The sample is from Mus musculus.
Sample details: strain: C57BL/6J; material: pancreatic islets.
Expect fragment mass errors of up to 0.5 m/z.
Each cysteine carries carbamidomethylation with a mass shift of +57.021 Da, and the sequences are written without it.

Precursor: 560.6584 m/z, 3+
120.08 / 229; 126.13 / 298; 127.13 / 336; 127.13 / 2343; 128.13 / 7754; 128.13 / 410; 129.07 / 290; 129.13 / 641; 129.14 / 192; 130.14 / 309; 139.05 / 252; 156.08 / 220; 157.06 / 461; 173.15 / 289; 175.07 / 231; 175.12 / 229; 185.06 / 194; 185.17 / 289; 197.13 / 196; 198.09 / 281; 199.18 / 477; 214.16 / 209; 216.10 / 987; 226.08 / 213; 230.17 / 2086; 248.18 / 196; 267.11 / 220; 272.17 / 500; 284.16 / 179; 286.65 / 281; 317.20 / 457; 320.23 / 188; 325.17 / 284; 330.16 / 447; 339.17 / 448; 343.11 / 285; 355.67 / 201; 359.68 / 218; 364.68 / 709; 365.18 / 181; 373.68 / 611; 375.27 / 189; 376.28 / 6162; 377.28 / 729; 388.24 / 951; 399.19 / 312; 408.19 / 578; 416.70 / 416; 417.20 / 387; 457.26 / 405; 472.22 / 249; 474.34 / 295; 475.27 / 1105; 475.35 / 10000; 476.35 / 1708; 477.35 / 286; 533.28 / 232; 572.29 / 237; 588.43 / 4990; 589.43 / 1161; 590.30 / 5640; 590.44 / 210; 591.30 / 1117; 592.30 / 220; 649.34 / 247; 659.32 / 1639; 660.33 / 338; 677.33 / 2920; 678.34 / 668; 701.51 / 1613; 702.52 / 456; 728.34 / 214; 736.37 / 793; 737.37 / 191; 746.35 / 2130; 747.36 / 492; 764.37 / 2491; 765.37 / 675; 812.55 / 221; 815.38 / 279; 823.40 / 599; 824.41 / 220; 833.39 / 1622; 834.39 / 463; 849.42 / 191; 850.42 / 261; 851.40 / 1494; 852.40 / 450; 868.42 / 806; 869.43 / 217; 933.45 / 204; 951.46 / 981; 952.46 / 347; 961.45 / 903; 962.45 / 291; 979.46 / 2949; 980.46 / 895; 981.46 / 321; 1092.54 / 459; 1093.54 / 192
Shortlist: {"FLSKLM[+15.9949]DQLEALKK": "90%"}
Mods: oxidation on M6 | Formula: C76H130N18O22S | Monoisotopic mass: 1678.9328 Da | Precursor mass error: +12.2 ppm | Protein: Vacuolar protein sorting-associated protein VTA1 homolog (Vta1, Q9CR26) | Location: 59-72
Annotation: 588.43 = y(5); 979.46 = b(8); 230.17 = y(4)^2; 833.39 = b(7)-H2O; 701.51 = y(6); 851.40 = b(7); 388.24 = y(3); 961.45 = b(8)-H2O; 980.46 = b(8) isotope; 736.37 = b(6); 834.39 = b(7)-H2O isotope; 1092.54 = b(9); 702.52 = y(6) isotope; 852.40 = b(7) isotope; 962.45 = b(8)-H2O isotope; 1093.54 = b(9) isotope; 737.37 = b(6) isotope